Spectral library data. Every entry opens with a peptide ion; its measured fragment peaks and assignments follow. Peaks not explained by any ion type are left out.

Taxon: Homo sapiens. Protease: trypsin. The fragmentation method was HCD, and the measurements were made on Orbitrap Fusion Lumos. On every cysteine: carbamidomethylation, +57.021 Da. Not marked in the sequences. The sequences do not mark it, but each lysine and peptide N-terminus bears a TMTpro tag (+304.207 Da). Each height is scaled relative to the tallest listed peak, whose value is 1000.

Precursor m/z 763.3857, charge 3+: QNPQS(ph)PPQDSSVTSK
226.1187/125 int. PQ,
305.2146/157 cleaved tag,
323.1715/49 int. PPQ,
341.1457/100 int. PQD,
405.2782/61 a1,
428.1776/37 int. PQDS,
433.2731/339 b1,
438.1985/169 int. PPQD,
451.3202/333 y1,
519.3211/139 a2,
525.2306/71 int. PPQDS,
530.2890/32 b2-NH3,
538.3522/384 y2,
547.3161/1000 b2,
626.8381/35 y9(2+),
639.3998/668 y3,
644.3678/54 b3,
666.3604/38 y10-H2O(2+),
675.3652/203 y10(2+),
738.4681/165 y4,
744.4322/50 a4,
772.4270/305 b4,
825.4998/124 y5,
841.4481/667 b5-H3PO4,
912.5311/162 y6,
938.5013/51 b6-H3PO4,
1027.5576/113 y7,
1155.6162/39 y8,
1252.6692/114 y9
Posterior probability: 0.99